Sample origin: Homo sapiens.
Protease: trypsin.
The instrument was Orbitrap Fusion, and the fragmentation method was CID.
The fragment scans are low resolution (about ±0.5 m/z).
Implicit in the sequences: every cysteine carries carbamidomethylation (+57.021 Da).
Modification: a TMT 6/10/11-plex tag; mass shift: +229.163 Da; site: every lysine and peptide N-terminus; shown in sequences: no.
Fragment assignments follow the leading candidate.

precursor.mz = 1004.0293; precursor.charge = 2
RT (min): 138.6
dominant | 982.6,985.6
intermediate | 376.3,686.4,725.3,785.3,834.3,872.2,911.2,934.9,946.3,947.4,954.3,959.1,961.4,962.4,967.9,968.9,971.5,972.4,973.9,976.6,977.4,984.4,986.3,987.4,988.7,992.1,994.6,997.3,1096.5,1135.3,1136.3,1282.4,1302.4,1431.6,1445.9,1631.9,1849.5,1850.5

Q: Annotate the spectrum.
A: 376.3 [y1] | 725.3 [b4] | 834.3 [y5] | 872.2 [b5] | 947.4 [y6] | 959.1 [b6] | 994.6 [prec-H2O++] | 1135.3 [y8] | 1136.3 [y8 iso1] | 1282.4 [y9] | 1302.4 [b9] | 1431.6 [b10]

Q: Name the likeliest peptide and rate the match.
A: GFQYFSTLEEAEK
Chance of being right: 0.99
Also possible: n/a

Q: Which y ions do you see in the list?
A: y1, y5, y6, y8 and y9.

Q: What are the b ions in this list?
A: b4, b5, b6, b9 and b10.

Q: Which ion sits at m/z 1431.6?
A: For m/z 1431.6, the assignment is b10: the first 10 residues (GFQYFSTLEE), charge 1+.